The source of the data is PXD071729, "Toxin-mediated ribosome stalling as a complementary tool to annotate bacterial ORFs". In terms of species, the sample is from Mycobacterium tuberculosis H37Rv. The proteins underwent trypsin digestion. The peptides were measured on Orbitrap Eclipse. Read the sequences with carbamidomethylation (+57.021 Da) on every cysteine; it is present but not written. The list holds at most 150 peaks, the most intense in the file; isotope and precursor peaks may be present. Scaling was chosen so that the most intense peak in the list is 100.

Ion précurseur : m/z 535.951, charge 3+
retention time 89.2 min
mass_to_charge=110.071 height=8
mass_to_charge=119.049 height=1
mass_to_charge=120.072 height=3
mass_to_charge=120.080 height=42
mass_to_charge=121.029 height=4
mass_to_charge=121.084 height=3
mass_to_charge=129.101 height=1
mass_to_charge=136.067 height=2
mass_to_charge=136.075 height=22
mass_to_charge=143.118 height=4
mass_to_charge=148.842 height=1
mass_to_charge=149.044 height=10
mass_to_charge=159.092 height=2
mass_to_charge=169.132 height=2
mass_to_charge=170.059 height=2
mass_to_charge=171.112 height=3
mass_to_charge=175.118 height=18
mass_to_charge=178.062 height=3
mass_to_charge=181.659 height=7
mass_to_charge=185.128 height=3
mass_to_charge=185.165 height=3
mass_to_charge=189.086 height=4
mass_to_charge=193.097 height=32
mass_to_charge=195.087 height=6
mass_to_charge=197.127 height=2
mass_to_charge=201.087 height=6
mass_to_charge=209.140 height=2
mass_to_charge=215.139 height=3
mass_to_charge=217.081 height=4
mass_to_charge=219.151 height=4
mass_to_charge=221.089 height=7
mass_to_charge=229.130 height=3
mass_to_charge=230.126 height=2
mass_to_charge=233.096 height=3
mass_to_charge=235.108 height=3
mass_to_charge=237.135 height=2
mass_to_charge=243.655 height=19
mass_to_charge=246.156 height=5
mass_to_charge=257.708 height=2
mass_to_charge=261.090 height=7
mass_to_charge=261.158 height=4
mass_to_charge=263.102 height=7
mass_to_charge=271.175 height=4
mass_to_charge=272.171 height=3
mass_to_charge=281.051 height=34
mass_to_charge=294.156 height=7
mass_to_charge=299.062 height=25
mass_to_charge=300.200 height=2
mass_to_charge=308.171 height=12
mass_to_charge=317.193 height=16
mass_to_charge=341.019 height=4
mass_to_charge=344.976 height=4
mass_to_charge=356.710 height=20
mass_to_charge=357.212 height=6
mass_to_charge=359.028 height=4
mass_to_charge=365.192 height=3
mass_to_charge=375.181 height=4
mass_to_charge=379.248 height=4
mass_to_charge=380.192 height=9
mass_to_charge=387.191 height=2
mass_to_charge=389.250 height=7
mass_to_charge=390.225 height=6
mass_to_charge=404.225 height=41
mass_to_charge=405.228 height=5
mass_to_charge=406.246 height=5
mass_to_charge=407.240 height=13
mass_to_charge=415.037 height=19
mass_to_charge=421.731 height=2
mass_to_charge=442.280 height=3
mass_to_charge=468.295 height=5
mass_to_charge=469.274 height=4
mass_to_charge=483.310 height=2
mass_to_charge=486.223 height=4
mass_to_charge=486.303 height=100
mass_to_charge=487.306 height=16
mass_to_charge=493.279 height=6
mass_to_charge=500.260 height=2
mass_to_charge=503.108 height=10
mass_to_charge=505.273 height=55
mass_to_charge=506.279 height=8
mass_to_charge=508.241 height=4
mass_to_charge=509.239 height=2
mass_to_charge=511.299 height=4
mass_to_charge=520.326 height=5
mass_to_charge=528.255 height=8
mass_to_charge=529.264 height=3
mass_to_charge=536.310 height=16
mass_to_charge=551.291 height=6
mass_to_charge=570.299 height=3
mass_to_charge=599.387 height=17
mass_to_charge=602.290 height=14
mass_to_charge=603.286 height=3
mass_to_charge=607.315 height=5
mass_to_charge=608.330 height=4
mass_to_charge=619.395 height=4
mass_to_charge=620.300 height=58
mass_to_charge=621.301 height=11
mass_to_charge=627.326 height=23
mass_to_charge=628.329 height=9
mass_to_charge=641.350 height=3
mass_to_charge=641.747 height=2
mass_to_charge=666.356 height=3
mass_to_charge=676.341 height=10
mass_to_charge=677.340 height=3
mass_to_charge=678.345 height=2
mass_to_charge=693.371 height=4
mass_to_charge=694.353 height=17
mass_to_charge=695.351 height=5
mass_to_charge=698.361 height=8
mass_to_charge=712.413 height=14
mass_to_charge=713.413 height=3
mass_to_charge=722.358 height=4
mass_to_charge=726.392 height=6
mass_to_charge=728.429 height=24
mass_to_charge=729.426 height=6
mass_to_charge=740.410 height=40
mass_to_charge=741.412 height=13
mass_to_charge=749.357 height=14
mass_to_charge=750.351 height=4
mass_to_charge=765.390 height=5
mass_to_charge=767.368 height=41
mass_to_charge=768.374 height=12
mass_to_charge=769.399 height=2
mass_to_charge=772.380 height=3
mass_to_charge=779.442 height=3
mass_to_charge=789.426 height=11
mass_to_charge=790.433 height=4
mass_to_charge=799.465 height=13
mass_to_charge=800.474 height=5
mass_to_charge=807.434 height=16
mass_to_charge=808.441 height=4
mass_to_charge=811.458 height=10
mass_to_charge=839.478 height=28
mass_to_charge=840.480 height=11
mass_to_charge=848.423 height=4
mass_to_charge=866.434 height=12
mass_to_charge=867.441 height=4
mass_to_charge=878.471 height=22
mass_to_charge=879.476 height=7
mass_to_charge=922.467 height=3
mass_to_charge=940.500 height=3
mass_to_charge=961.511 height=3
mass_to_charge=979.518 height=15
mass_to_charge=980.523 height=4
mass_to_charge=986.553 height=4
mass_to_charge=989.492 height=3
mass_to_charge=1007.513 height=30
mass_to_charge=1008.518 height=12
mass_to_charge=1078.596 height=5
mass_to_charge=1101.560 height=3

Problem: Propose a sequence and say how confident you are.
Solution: GYLGHVLVFDTSAAR, probability 0.99

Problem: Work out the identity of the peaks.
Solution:
ion	m/z
imm(H)	110.071
imm(F)	120.080
imm(F) M+1	121.084
imm(Y)	136.075
internal LG-CO	143.118
internal LG	171.112
y1	175.118
internal TS	189.086
a2	193.097
internal GH	195.087
internal HV-CO	209.140
internal DT	217.081
b2	221.089
y2-NH3	229.130
internal FD-CO	235.108
internal HV	237.135
y2	246.156
internal FD	263.102
internal GHV	294.156
internal LGH	308.171
y3	317.193
y7-H2O++	375.181
y4	404.225
y4 M+1	405.228
internal LGHV	407.240
a5	500.260
y5	505.273
y5 M+1	506.279
b5	528.255
b5 M+1	529.264
b10++	551.291
y6-H2O	602.290
y11++	608.330
y6	620.300
y6 M+1	621.301
b6	627.326
b6 M+1	628.329
y13++	693.371
a7	712.413
a7 M+1	713.413
b7	740.410
b7 M+1	741.412
y7-H2O	749.357
y7-NH3	750.351
y7	767.368
y7 M+1	768.374
b8	839.478
b8 M+1	840.480
y8-H2O	848.423
y8	866.434
y8 M+1	867.441
y9-H2O	961.511
y9	979.518
y9 M+1	980.523
b9	986.553
y10	1078.596
b10	1101.560
Another precursor seems to contribute: LEHLGGSLAELPTIR [z=3] - b3 380.192, y3 389.250, y4 486.303, b4 493.279, y5 599.387, b7 694.353, y6 728.429, y7 799.465, b8 807.434, b9 878.471, b10 1007.513